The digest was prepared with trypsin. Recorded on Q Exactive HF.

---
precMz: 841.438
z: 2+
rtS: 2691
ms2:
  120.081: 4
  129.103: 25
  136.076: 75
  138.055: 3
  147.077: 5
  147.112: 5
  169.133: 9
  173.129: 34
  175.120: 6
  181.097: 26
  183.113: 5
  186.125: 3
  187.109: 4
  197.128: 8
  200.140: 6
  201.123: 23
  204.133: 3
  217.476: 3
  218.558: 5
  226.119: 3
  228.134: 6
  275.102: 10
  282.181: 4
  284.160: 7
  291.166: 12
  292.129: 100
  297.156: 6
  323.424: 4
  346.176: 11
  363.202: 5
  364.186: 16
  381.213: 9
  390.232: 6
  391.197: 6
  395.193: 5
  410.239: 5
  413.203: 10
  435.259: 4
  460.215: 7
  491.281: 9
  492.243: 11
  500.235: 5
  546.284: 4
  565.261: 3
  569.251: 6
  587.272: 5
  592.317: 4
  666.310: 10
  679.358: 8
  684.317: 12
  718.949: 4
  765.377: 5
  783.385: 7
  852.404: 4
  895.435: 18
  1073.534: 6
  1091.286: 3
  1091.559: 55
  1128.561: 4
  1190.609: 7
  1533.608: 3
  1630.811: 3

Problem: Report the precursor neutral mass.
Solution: 1680.861 Da, from (m/z − 1.00728) × 2.

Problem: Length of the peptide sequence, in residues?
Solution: 16 residues.

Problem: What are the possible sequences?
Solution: SIYQVPVSESTTVSGK (confident)

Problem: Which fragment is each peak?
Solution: 129.103 y1-H2O+, 136.076 imm(Y), 147.112 y1+, 169.133 int(VP-CO), 173.129 a2+, 183.113 b2-H2O+, 186.125 y2-H2O+, 187.109 y2-NH3+, 197.128 int(VP), 200.140 int(QV-CO), 201.123 b2+, 204.133 y2+, 228.134 int(QV), 284.160 int(PVS), 291.166 y3+, 292.129 int(YQ), 346.176 b3-H2O+, 364.186 b3+, 390.232 y4+, 391.197 int(YQV), 413.203 int(PVSE), 491.281 y5+, 492.243 b4+, 500.235 int(PVSES), 546.284 y11++, 679.358 y7+, 895.435 y9+, 1091.559 y11+, 1190.609 y12+